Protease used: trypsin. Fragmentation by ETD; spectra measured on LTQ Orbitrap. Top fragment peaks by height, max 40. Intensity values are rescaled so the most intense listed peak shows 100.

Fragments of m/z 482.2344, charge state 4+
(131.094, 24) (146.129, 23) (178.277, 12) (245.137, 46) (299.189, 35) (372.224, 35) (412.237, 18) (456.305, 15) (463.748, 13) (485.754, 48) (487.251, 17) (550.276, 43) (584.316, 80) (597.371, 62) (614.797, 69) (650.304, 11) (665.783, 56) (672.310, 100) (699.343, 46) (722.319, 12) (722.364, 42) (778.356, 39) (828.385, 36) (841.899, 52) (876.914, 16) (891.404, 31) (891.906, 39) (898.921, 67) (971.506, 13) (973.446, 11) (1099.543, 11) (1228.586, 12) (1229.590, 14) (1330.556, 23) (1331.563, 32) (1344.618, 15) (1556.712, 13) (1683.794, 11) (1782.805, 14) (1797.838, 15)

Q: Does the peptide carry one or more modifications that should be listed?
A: Yes. Modification(s): oxidation on M8.

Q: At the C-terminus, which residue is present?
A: K = lysine.

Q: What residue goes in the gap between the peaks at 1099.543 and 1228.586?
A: Spacing 129.043 -> glutamate (E), residue mass 129.043.

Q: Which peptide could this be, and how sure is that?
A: KEPKPEPM[Oxidation]EEDLPENK (very high)

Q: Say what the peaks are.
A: 131.094 (z1+), 146.129 (c1+), 245.137 (z2+), 299.189 (c5++), 372.224 (c3+), 412.237 (c7++), 485.754 (c8++), 487.251 (y4+), 550.276 (c9++), 584.316 (z5+), 597.371 (c5+), 614.797 (c10++), 665.783 (z11++), 672.310 (c11++), 699.343 (z6+), 778.356 (z13++), 828.385 (z7+), 841.899 (c14++), 891.404 (z15++), 891.906 (z15++ isotope), 898.921 (c15++), 973.446 (y8+), 1099.543 (c9+), 1228.586 (c10+), 1229.590 (c10+ isotope), 1330.556 (z11+), 1331.563 (z11+H+), 1556.712 (z13+H+), 1782.805 (z15+H+)